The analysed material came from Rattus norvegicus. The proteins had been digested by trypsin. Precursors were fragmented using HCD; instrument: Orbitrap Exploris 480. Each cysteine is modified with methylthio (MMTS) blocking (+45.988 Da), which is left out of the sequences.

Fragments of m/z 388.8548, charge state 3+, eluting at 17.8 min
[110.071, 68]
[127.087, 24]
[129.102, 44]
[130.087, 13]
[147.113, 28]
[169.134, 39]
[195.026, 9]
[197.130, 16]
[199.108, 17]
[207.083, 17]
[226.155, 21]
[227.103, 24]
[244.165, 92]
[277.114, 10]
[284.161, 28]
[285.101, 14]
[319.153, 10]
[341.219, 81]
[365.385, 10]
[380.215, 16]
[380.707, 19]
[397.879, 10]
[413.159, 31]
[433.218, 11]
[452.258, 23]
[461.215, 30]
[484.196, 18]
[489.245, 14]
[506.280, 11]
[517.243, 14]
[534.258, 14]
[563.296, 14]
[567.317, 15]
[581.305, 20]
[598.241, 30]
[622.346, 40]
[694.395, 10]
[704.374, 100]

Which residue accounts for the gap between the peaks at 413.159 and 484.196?
That is a gap of 71.037, so it matches alanine (A) (residue mass 71.037).

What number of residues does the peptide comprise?
The peptide is 10 residues long.

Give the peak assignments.
y(1) +K = 147.11, y(2) +P = 244.17, y(3) +P = 341.22, y(5) +PE = 567.32, y(5)(2+) = 284.16, b(2) +HM[Oxidation] = 285.10, b(3) +Q = 413.16, b(3)(2+) = 207.08, b(4) +A = 484.20, b(5) +N = 598.24, y(1)-H2O = 129.10, y(1)-NH3 = 130.09, y(2)-H2O = 226.16, y(4)-H2O = 452.26, int(PE-CO) = 199.11, int(PE) = 227.10, Imm-H = 110.07

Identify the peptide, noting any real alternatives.
#1 HM[Oxidation]QANPEPPK 0.99

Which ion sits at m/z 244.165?
m/z 244.165, ion y(2), the last 2 residues (PK), charge 1+.

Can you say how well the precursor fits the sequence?
Calculation gives m/z 388.8537, hence an error of +2.8 ppm.

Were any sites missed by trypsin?
The peptide contains none.

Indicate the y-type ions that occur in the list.
y1, y2, y3 and y5.